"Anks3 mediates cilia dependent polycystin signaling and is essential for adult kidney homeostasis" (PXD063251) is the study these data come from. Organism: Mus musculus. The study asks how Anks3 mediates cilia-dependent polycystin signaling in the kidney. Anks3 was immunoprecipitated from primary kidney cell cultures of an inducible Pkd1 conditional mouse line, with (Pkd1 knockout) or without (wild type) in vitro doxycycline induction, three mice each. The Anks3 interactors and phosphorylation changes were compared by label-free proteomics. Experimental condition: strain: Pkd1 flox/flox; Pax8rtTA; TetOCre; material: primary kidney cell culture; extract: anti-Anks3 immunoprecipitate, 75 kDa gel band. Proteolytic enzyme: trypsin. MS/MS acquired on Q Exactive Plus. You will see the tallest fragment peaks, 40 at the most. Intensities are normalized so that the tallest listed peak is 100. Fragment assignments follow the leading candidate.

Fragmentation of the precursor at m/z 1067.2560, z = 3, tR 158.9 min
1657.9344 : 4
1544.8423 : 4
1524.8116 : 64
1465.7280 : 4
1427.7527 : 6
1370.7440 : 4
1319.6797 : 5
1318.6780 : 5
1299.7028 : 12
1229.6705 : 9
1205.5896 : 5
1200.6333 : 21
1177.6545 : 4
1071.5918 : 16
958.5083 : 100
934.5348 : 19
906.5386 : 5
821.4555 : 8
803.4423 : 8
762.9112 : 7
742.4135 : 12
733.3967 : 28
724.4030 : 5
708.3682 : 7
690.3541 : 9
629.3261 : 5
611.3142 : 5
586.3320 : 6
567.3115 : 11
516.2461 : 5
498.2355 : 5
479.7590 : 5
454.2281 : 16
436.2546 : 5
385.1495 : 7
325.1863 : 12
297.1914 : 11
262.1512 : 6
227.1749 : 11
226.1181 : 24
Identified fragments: y2 at 262.1512 | y6 at 733.3967 | y8 at 958.5083 | y8^2+ at 479.7590 | y9 at 1071.5918 | y10 at 1200.6333 | y11 at 1299.7028 | y12 at 1370.7440 | y13 at 1427.7527 | y14 at 1524.8116 | y14^2+ at 762.9112 | y25^2+ at 1229.6705 | b2 at 227.1749 | b6 at 742.4135 | b11 at 1177.6545 | b6-H2O at 724.4030 | b7-H2O at 821.4555 | b16-H2O at 1544.8423 | b17-H2O at 1657.9344 | internal-PQ at 226.1181 | internal-PGAV at 325.1863 | internal-LPQP at 436.2546 | internal-PGAVE at 454.2281 | internal-LW[+15.9949]EA at 516.2461 | internal-PGAVEL at 567.3115
ID: LILW[+15.9949]EAPPLGAGGGTLLPGAVELPQPQFVSR - unlikely, 35% or anything else - likely, 65%